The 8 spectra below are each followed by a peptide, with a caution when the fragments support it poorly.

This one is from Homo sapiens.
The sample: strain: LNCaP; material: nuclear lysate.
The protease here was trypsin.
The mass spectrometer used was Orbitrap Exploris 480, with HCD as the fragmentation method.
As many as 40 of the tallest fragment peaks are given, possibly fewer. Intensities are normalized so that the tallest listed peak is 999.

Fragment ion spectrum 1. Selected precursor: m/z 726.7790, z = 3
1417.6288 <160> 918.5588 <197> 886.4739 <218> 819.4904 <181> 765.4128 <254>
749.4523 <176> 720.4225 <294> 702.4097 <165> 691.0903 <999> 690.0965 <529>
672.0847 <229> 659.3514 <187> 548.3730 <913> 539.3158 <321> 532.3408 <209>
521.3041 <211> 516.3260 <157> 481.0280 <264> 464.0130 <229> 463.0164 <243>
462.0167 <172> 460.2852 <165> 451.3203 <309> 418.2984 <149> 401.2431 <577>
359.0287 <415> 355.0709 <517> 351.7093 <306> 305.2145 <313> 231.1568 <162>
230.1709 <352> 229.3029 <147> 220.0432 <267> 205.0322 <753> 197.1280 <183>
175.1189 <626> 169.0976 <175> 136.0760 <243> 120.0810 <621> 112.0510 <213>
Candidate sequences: {"[+304.2071]-ATAATVVLQAMGLVPK[+304.2071]": "80%"}
Marked peaks: y2 (548.3730), cleaved tag (305.2145), y1 (451.3203), b5 (720.4225), b7 (918.5588), b6 (819.4904), b5-H2O (702.4097)

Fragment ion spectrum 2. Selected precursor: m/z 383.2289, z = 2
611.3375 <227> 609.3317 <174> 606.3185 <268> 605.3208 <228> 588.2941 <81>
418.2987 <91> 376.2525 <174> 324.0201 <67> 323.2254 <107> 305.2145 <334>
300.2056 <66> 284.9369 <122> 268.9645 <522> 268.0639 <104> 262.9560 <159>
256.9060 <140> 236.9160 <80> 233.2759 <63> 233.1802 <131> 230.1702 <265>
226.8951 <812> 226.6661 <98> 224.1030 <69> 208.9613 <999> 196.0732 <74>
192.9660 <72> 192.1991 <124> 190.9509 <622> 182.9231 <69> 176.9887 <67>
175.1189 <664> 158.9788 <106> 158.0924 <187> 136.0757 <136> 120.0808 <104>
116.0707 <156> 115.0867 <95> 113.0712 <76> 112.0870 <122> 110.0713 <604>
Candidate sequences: no peptide assigned

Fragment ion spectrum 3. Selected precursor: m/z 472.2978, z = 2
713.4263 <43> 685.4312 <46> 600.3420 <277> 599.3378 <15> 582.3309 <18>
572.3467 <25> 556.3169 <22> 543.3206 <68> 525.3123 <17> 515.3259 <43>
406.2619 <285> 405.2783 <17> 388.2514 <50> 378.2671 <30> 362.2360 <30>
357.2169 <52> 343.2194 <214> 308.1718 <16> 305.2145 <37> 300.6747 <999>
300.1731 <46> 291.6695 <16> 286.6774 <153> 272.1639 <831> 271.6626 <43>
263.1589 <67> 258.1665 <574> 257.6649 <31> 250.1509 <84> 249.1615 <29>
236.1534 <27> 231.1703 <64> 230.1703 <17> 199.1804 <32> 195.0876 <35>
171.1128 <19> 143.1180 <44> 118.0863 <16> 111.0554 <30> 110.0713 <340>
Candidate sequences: unassigned

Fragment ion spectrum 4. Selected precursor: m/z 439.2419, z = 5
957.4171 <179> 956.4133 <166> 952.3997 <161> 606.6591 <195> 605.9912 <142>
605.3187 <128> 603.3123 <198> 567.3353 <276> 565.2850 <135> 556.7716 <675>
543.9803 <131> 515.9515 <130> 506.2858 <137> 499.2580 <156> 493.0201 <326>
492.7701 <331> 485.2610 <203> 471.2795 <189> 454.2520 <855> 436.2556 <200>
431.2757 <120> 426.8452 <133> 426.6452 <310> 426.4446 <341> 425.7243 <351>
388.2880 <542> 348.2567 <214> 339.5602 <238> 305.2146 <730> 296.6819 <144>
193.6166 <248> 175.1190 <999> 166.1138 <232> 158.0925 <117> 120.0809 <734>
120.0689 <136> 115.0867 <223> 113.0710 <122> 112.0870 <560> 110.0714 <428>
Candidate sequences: no peptide assigned

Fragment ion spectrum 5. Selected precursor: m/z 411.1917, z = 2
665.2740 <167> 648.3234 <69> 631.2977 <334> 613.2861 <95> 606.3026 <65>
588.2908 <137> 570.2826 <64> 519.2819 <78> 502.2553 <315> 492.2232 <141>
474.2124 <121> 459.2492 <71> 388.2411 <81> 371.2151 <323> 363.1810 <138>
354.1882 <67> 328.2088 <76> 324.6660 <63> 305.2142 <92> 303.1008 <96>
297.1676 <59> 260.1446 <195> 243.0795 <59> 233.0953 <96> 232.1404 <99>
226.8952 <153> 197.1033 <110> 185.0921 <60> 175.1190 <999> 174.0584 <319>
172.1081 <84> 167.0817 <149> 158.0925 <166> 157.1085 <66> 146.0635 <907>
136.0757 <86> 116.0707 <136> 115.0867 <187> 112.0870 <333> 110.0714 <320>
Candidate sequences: unidentified

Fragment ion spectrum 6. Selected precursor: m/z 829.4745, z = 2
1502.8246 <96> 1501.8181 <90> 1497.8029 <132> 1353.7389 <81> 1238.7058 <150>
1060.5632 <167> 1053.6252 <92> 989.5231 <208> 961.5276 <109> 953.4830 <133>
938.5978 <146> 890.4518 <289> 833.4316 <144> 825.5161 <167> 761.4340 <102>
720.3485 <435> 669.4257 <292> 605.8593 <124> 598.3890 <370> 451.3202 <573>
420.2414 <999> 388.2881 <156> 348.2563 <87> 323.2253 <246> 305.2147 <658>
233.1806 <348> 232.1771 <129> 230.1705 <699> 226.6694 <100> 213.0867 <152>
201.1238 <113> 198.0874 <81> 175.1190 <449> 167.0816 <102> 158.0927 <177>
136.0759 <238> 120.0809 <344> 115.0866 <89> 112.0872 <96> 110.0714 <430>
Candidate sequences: none found

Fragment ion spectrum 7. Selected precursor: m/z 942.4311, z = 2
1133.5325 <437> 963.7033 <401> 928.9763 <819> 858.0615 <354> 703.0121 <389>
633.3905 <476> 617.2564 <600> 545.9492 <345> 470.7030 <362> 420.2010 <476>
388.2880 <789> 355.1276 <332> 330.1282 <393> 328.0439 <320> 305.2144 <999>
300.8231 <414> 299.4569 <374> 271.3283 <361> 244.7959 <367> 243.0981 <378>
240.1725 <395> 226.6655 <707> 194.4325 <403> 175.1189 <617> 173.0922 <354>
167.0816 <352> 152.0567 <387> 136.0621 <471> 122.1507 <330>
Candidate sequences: {"[+42.0106]-AESSESFTMASSPAQRR": "60%"}
Marked peaks: y1 (175.1189), b3 (330.1282), b2 (243.0981)

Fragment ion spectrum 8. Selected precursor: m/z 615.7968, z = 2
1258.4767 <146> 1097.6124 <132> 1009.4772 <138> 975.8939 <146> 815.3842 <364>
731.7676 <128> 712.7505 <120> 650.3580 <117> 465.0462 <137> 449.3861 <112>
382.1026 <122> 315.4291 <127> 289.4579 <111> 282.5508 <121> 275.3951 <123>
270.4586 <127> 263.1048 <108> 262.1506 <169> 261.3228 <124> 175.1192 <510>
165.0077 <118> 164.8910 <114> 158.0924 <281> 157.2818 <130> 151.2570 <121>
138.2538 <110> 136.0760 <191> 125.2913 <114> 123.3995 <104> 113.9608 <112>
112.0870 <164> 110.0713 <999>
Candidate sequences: no confident match